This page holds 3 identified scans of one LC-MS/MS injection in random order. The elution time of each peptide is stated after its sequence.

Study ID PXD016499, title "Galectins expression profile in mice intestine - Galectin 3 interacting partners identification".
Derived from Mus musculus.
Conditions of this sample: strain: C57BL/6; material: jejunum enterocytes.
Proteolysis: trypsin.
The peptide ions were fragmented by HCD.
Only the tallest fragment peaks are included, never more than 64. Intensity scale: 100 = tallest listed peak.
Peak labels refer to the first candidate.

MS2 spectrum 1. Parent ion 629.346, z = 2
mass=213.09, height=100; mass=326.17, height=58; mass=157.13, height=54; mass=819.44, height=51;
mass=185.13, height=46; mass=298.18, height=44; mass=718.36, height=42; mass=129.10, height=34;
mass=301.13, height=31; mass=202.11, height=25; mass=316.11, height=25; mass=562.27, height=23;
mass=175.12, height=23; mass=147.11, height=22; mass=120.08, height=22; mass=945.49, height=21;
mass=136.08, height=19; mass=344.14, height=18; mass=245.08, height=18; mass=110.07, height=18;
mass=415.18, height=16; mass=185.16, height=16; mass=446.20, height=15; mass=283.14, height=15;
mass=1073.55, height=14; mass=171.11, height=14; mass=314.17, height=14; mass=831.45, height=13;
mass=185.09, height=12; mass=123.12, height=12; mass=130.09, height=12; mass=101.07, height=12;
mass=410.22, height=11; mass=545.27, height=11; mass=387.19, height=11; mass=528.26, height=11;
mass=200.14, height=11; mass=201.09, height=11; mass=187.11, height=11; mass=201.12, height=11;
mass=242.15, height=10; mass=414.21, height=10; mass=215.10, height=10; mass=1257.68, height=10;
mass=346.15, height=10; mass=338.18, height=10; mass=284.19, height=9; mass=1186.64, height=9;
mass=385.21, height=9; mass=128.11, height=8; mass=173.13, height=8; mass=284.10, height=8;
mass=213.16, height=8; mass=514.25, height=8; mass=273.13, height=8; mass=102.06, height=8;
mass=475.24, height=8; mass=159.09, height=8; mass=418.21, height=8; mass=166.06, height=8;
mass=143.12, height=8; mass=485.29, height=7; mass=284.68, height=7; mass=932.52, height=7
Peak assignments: 175.12 -> y1, 338.18 -> y2, 475.24 -> y3, 562.27 -> y4, 718.36 -> y6, 831.45 -> y7, 945.49 -> y8, 1073.55 -> y9, 1186.64 -> y10, 185.13 -> b2, 157.13 -> a2, 1257.68 -> parent, 101.07 -> Imm-Q, 110.07 -> Imm-H, 136.08 -> Imm-Y
Proposed sequence: ALQNLGVSHYR (confidence 90%)
Elution time: 64.3 minutes

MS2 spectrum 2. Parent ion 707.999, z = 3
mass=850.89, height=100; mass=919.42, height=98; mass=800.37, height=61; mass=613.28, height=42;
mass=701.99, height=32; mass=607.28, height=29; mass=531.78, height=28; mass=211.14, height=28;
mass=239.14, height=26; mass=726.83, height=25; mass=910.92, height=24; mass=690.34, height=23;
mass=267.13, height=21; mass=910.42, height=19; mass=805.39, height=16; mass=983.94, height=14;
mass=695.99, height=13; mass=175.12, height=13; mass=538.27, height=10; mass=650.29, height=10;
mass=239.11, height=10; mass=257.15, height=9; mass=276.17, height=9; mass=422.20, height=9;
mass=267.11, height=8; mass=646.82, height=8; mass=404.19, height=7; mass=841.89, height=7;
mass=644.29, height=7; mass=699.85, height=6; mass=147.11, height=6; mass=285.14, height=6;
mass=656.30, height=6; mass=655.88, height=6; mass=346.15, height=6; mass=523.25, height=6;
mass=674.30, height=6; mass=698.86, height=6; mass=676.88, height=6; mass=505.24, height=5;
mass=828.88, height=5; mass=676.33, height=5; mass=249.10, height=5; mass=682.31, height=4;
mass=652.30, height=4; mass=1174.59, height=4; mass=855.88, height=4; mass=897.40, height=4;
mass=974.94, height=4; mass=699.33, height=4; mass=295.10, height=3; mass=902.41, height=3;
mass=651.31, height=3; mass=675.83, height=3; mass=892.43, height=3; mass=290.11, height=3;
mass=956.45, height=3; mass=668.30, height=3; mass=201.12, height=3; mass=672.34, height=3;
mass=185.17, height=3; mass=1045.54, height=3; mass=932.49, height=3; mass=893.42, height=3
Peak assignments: 175.12 -> y1, 805.39 -> y7, 531.78 -> y9++, 646.82 -> y11++, 726.83 -> y12++, 800.37 -> y13++, 850.89 -> y14++, 919.42 -> y15++, 613.28 -> y15+++, 983.94 -> y16++, 656.30 -> y16+++, 285.14 -> b2, 422.20 -> b3, 523.25 -> b4, 841.89 -> y14-H2O++, 910.92 -> y15-NH3++, 974.94 -> y16-H2O++, 267.13 -> b2-H2O, 404.19 -> b3-H2O, 505.24 -> b4-H2O, 650.29 -> b10-H2O++, 257.15 -> a2, 701.99 -> parent-H2O+++, 239.11 -> int HT, 249.10 -> int EH-H2O, 267.11 -> int EH
Proposed sequence: (+42.01)-LEHTFC(+57.02)TETRPYNQGAR (confidence 85%)
Elution time: 41.4 minutes

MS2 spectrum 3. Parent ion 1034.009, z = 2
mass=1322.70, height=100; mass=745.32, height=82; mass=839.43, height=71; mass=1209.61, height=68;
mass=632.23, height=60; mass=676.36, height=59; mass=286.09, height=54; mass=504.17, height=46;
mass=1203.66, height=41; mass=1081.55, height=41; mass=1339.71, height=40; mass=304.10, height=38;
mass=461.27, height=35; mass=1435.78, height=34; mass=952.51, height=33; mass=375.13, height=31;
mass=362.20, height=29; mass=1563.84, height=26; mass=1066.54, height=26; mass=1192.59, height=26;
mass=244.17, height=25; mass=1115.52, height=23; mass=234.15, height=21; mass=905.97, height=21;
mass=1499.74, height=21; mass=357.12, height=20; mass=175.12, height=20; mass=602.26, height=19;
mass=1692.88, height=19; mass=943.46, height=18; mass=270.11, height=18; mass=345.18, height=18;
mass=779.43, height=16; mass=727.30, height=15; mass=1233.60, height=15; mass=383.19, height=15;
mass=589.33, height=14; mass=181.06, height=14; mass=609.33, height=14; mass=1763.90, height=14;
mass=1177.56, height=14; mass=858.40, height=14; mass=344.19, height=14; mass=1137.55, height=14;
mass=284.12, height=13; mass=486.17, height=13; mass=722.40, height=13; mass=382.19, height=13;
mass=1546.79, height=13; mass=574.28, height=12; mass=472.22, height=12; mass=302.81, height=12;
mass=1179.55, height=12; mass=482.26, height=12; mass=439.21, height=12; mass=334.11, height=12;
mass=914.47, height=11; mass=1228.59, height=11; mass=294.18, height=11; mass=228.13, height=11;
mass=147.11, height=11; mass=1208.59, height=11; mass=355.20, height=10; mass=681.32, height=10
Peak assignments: 147.11 -> y1, 234.15 -> y2, 362.20 -> y3, 461.27 -> y4, 589.33 -> y5, 676.36 -> y6, 839.43 -> y7, 952.51 -> y8, 1081.55 -> y9, 1209.61 -> y10, 1322.70 -> y11, 1435.78 -> y12, 1563.84 -> y13, 1692.88 -> y14, 304.10 -> b2, 375.13 -> b3, 504.17 -> b4, 632.23 -> b5, 745.32 -> b6, 858.40 -> b7, 1115.52 -> b9, 1228.59 -> b10, 344.19 -> y3-H2O, 345.18 -> y3-NH3, 1192.59 -> y10-NH3, 286.09 -> b2-H2O, 357.12 -> b3-H2O, 486.17 -> b4-H2O, 681.32 -> b6-CH4SO, 727.30 -> b6-H2O, 228.13 -> int QV
Proposed sequence: (+42.01)-NM(+15.99)AEQIIQEIYSQVQSK (confidence 85%)
Elution time: 103.8 minutes